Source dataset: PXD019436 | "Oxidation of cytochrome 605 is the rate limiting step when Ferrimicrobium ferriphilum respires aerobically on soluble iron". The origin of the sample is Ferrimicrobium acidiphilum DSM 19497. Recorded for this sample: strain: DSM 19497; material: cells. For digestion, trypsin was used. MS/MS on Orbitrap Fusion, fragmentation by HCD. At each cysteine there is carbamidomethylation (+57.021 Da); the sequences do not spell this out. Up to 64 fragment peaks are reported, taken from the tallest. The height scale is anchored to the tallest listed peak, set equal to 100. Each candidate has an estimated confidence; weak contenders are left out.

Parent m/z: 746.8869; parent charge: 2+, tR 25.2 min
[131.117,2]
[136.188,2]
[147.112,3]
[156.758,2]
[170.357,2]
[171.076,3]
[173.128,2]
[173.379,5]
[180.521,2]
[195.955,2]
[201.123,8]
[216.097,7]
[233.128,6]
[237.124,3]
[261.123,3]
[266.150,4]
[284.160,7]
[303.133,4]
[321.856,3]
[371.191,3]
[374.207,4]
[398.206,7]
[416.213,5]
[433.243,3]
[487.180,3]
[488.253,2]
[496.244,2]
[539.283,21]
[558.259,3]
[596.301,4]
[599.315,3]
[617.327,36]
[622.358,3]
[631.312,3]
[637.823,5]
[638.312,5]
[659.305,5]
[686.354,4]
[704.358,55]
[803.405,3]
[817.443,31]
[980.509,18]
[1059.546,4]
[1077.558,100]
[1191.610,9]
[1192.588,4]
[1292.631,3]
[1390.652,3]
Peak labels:
  147.112 y1
  173.128 a2
  201.123 b2
  216.097 TN internal
  233.128 PY-CO internal
  261.123 PY internal
  284.160 b3-H2O
  374.207 PYL internal
  398.206 b4-H2O
  416.213 b4
  433.243 y4
  488.253 NPYL internal
  496.244 b5-NH3
  539.283 y10^2+
  596.301 y11^2+
  599.315 y6-H2O
  617.327 y6
  637.823 y12-H2O^2+
  638.312 y12-NH3^2+
  659.305 b6-NH3
  686.354 y7-H2O
  704.358 y7
  817.443 y8
  980.509 y9
  1059.546 y10-H2O
  1077.558 y10
  1191.610 y11
  1292.631 y12
Leading candidate: LSTNPYLSPSSAQK
Estimated probability: 0.99
Close rivals: nothing close
PTMs: none; Elemental formula: C65H105N17O23; Precursor mass error: +1.6 ppm; Explained intensity: 86%; Bonds covered: 9 of 13; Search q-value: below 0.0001; Protein: DUF8094 domain-containing protein (FEAC_28360, A0A0D8FQL1); Neutral mass: 1491.759 Da